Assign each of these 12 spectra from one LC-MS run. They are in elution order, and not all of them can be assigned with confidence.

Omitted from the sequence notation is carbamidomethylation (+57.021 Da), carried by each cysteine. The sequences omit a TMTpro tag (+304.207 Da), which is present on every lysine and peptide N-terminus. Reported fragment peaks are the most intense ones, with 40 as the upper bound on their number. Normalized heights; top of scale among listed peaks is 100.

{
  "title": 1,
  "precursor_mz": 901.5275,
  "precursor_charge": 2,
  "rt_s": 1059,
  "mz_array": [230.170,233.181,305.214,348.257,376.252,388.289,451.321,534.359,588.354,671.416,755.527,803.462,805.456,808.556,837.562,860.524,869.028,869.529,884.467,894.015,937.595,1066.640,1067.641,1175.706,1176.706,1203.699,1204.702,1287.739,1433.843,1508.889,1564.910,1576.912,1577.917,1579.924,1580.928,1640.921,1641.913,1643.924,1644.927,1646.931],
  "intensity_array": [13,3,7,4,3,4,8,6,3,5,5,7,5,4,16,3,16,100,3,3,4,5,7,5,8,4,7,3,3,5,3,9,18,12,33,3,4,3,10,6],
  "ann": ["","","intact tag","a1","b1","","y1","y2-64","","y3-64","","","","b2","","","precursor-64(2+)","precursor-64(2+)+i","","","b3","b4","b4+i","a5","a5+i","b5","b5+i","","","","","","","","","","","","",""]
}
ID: AKEEHM[Oxidation]K at M+1
How sure: good, 90%
Monoisotopic mass: 1800.0385 Da; Bonds covered: 6 of 6; Measured neutral mass: 1801.040 Da (M+1 peak)

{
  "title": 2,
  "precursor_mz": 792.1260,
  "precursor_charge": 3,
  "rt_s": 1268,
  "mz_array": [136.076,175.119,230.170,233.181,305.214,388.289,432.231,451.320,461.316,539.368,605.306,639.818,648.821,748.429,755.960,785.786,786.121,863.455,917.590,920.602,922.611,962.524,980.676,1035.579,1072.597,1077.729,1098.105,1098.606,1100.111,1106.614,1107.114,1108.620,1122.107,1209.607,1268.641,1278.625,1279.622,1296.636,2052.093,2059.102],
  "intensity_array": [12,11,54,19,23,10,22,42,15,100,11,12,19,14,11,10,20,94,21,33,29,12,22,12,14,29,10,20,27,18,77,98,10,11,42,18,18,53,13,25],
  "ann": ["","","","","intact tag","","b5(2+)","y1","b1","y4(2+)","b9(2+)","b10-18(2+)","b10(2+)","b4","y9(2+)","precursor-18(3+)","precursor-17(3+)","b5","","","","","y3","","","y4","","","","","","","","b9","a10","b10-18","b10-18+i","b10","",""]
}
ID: RASEDTTSGSPPKK at M+1
How sure: firm, 99%
Monoisotopic mass: 2372.3481 Da; Bonds covered: 7 of 13; Measured neutral mass: 2373.356 Da (M+1 peak)

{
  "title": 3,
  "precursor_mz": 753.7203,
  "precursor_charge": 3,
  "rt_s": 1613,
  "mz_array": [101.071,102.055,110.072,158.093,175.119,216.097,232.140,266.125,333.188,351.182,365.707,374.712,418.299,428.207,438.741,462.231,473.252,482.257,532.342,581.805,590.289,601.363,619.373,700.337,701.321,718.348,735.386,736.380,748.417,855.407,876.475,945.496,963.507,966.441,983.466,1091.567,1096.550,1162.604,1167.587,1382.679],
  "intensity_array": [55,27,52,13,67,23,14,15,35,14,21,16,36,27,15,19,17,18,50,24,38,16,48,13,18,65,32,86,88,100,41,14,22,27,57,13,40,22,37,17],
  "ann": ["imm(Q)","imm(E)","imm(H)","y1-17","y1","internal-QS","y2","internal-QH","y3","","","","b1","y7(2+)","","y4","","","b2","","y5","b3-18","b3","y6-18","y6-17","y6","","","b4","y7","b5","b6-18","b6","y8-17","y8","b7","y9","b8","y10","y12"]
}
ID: LNSEQSQALQHQQETGR at M+1
How sure: firm, 99%
Monoisotopic mass: 2257.1372 Da; Bonds covered: 16 of 16; Measured neutral mass: 2258.139 Da (M+1 peak)

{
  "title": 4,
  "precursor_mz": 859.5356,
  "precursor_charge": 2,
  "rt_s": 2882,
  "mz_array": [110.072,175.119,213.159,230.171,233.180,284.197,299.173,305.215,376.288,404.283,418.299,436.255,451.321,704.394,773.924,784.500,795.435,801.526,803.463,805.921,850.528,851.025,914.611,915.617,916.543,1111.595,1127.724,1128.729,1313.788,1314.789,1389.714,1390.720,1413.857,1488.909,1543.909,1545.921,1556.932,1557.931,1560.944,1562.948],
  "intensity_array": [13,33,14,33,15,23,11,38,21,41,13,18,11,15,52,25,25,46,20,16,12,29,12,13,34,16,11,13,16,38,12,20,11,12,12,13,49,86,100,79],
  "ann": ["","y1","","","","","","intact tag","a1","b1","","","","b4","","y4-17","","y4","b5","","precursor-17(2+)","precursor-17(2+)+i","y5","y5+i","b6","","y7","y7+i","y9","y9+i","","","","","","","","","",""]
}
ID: VGENVLPPKR at M+1
How sure: firm, 99%
Monoisotopic mass: 1716.0543 Da; Bonds covered: 6 of 9; Measured neutral mass: 1717.057 Da (M+1 peak)

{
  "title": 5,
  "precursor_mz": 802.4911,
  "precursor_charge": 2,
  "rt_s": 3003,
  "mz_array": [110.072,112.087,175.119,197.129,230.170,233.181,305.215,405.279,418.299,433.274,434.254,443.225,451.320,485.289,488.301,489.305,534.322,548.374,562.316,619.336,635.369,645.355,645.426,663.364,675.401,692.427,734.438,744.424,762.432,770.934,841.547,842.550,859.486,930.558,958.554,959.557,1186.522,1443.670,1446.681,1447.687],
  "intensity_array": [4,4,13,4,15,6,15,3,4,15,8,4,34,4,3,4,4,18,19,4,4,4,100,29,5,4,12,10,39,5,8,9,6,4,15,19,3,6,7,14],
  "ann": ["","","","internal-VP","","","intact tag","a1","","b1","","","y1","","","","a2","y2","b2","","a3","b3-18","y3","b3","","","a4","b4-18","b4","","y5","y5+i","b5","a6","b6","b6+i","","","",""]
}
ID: QETVPVPPK at M+1
How sure: firm, 99%
Monoisotopic mass: 1601.9638 Da; Bonds covered: 8 of 8; Measured neutral mass: 1602.968 Da (M+1 peak)

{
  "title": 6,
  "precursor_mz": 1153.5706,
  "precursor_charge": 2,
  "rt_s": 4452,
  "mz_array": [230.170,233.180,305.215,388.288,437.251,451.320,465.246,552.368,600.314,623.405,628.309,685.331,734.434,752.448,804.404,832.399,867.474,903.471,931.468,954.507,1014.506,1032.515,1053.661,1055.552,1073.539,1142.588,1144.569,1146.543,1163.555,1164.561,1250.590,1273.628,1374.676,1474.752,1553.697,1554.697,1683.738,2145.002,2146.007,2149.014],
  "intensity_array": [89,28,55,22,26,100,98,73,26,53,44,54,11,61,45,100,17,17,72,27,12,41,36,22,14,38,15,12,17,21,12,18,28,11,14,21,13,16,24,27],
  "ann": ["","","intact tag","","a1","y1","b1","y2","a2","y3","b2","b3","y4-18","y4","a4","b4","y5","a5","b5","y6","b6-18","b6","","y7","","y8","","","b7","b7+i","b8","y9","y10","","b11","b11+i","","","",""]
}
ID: CYGFVTMSTSDEATK at M+1
How sure: firm, 99%
Monoisotopic mass: 2304.1263 Da; Bonds covered: 14 of 14; Measured neutral mass: 2305.127 Da (M+1 peak)

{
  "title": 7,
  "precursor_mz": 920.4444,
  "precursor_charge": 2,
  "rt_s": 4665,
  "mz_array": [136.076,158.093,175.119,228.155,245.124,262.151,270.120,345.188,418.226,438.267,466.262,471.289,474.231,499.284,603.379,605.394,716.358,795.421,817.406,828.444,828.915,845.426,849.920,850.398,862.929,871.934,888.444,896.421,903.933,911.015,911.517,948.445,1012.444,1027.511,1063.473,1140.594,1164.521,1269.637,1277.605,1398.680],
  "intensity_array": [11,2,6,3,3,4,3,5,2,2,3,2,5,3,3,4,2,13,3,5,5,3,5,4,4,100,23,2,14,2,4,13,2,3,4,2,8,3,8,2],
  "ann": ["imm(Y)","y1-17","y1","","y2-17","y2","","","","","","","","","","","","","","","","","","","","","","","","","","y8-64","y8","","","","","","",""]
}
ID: YQTEM[Oxidation]TLEEMSR at M+2
How sure: tentative, 45%
Competing matches: YQTEMTLEEM[Oxidation]SR at M+2 - speculative, 20%
Measured neutral mass: 1838.874 Da (M+2 peak)

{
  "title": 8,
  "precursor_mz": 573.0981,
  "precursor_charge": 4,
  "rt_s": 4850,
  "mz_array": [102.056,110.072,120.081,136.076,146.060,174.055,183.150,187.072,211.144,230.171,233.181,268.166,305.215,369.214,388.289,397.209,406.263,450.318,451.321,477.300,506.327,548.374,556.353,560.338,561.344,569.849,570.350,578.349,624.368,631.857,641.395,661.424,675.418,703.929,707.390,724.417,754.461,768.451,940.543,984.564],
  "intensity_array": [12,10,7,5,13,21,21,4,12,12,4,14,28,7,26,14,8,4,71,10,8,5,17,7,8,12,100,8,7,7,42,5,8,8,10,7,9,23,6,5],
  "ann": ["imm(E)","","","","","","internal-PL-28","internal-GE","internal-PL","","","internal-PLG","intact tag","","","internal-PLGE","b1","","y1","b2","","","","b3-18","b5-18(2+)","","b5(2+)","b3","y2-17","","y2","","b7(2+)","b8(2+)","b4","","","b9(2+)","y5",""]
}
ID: TATEKPLGELW[Trp->Kynurenin]K
How sure: good, 90%
Monoisotopic mass: 2288.3562 Da; Mass error: +3.1 ppm; Bonds covered: 10 of 11; Measured neutral mass: 2288.363 Da

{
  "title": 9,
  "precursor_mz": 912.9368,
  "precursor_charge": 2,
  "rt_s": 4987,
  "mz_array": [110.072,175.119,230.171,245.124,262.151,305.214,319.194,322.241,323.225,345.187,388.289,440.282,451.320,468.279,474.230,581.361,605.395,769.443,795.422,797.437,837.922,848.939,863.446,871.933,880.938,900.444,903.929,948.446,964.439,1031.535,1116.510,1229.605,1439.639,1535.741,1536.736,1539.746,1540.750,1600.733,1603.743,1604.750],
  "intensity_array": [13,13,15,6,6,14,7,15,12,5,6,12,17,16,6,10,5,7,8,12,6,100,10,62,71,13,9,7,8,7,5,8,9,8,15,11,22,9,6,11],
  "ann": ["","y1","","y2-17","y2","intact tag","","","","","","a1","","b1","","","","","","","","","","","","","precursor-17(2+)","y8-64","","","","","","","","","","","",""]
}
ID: YQTDM[Oxidation]TLEEMSR at M+1
How sure: speculative, 25%
Competing matches: YQTDMTLEEM[Oxidation]SR at M+1 - speculative, 10%
Measured neutral mass: 1823.859 Da (M+1 peak)

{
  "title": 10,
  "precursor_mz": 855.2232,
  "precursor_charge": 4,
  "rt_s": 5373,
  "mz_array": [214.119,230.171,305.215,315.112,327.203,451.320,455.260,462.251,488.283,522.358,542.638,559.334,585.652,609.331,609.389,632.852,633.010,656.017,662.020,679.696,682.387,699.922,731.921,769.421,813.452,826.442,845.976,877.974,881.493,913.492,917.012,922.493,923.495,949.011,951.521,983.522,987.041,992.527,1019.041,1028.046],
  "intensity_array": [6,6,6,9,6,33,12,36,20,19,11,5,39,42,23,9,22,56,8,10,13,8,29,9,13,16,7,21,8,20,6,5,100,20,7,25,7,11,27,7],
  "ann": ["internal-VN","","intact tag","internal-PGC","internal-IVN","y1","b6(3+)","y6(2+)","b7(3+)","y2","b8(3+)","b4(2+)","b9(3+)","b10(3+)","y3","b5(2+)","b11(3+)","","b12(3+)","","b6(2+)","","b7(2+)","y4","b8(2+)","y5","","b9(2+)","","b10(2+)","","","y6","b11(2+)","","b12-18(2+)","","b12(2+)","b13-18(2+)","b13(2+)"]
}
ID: NKHEM[Oxidation]VVYEAASAIVNLPGCSAK at M+1
How sure: firm, 99%
Monoisotopic mass: 3415.8414 Da; Bonds covered: 16 of 22; Measured neutral mass: 3416.864 Da (M+1 peak)

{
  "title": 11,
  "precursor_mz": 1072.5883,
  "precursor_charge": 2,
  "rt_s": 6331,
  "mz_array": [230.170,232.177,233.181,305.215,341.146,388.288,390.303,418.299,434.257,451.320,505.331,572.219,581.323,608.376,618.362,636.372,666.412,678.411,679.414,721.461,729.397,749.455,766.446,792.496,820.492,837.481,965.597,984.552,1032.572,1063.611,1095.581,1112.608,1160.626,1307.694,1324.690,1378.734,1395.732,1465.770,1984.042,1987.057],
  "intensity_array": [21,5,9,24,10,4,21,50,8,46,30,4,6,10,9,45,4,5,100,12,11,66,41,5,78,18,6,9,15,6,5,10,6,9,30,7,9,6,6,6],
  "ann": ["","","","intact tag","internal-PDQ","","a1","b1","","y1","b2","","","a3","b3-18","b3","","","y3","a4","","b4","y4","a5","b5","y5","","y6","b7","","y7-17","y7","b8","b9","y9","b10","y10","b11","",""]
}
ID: ISMLAPDQFASPMK
How sure: firm, 99%
Monoisotopic mass: 2143.1667 Da; Mass error: -2.2 ppm; Bonds covered: 11 of 13; Measured neutral mass: 2143.162 Da; Termini: one end was not made by the enzyme

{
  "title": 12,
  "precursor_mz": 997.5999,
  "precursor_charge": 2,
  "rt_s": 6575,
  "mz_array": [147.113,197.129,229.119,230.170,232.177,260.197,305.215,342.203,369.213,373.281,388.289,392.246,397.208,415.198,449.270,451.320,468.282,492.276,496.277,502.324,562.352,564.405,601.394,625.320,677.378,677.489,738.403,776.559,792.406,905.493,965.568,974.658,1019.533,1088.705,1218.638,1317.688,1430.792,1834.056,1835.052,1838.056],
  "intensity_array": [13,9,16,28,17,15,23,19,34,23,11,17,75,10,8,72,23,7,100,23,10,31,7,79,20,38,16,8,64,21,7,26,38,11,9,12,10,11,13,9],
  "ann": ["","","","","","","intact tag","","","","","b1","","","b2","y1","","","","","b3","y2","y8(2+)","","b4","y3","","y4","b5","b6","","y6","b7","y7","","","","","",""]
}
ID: SGLDDINPTVLLK at M+1
How sure: firm, 99%
Monoisotopic mass: 1992.1752 Da; Bonds covered: 11 of 12; Measured neutral mass: 1993.185 Da (M+1 peak)

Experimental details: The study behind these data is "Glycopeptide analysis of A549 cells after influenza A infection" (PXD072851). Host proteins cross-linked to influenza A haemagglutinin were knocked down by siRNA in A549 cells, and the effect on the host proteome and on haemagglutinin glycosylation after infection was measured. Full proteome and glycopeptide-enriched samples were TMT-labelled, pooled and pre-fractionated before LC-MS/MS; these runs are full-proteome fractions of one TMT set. Experimental condition: organism: Homo sapiens; influenza A virus; strain: A549; material: cells; fraction: F14. Enzyme: trypsin. Precursors were fragmented using HCD.